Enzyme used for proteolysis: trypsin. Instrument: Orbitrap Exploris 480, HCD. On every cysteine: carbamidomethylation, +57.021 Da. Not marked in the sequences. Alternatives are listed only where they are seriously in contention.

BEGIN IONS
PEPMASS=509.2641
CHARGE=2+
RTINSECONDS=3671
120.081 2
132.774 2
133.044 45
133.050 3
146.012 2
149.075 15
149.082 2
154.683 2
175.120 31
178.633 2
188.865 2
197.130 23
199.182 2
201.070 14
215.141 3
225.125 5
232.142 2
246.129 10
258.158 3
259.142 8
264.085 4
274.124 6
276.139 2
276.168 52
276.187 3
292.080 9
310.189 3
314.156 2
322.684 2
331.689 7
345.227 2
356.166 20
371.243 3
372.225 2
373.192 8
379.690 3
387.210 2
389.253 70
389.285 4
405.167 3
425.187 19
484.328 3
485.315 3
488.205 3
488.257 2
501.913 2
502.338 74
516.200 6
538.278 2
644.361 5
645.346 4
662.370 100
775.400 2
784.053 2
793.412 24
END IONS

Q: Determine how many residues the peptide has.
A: Peptide length = 8 residues.

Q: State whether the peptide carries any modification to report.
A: Yes. To be listed: cyclisation to pyroglutamate on the N-terminus.

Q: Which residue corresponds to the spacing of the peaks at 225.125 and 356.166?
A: The match is methionine (M): gap 131.041, residue mass 131.040.

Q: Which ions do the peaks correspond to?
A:
| m/z | ion |
|---|---|
| 175.120 | y1 +R |
| 276.168 | y2 +T |
| 389.253 | y3 +L |
| 502.338 | y4 +L |
| 662.370 | y5 +C |
| 331.689 | y5^2+ |
| 793.412 | y6 +M |
| 225.125 | b2 +(pyro)-QL |
| 356.166 | b3 +M |
| 516.200 | b4 +C |
| 258.158 | y2-H2O |
| 259.142 | y2-NH3 |
| 371.243 | y3-H2O |
| 372.225 | y3-NH3 |
| 484.328 | y4-H2O |
| 485.315 | y4-NH3 |
| 644.361 | y5-H2O |
| 645.346 | y5-NH3 |
| 322.684 | y5-H2O^2+ |
| 775.400 | y6-H2O |
| 197.130 | a2 |
| 488.205 | a4 |
| 215.141 | internal-LT |
| 246.129 | internal-CL-CO |
| 264.085 | internal-MC-CO |
| 274.124 | internal-CL |
| 292.080 | internal-MC |
| 387.210 | internal-CLL |
| 405.167 | internal-LMC |
| 488.257 | internal-CLLT |
| 133.044 | immonium C(cam) |

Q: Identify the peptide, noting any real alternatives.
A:
1. (pyro)-QLMCLLTR | 99%

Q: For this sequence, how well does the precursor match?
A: By calculation the m/z is 509.2646, which means an error of -1.0 ppm.

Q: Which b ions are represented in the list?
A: b2, b3 and b4.